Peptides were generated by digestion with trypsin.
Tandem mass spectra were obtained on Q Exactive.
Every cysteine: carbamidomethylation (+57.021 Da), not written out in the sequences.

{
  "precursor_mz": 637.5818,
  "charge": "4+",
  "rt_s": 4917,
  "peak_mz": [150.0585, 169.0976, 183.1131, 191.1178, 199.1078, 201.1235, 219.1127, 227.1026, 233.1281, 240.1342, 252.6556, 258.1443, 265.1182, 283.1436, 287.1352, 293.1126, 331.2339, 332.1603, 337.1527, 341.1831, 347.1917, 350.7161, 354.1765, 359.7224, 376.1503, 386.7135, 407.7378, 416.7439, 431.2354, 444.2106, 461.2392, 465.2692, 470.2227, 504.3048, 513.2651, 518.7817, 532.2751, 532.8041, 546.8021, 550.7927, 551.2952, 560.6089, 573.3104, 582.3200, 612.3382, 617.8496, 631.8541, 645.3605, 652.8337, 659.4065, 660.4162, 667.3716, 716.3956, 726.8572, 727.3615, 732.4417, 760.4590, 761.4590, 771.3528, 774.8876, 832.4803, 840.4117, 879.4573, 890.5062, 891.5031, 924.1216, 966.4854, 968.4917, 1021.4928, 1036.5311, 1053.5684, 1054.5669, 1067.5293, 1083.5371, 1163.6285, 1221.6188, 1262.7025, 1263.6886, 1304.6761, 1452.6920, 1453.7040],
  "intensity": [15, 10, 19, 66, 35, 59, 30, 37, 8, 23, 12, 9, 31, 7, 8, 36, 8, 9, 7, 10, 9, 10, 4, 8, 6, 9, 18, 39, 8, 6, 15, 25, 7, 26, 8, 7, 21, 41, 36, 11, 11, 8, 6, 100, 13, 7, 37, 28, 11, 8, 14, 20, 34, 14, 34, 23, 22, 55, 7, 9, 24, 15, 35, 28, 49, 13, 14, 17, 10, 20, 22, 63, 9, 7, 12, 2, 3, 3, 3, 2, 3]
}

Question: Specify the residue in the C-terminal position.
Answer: Residue: lysine (K).

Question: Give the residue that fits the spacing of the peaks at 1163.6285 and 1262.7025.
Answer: The distance between the peaks is 99.0740, which fits the residue mass of valine (V), 99.0684.

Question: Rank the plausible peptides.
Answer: RLPHLTNPYAVAM[+15.9949]TSYALANAEK (prob. 0.99)

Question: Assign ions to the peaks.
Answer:
b4^2+: 252.6556
y2-H2O: 258.1443
int(PYA): 332.1603
y3: 347.1917
b6-H2O^2+: 350.7161
b6^2+: 359.7224
b7-H2O^2+: 407.7378
b7^2+: 416.7439
y4-NH3: 444.2106
y4: 461.2392
b8^2+: 465.2692
b4: 504.3048
y5: 532.2751
b9^2+: 546.8021
b10-H2O^2+: 573.3104
b10^2+: 582.3200
b11^2+: 631.8541
y6: 645.3605
b12^2+: 667.3716
y7: 716.3956
b7: 832.4803
y8: 879.4573
y9: 966.4854
y10: 1067.5293
b10: 1163.6285
y12-CH4SO: 1221.6188
b11: 1262.7025

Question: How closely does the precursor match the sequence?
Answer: The m/z calculates to 637.5811, so the error is +1.2 ppm.

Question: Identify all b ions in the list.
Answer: b4, b6, b7, b8, b9, b10, b11 and b12.

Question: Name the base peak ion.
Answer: You are looking at b10^2+ at m/z 582.3200, which corresponds to the first 10 residues (RLPHLTNPYA), charge 2+.

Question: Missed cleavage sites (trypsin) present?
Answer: 1 missed: after R1.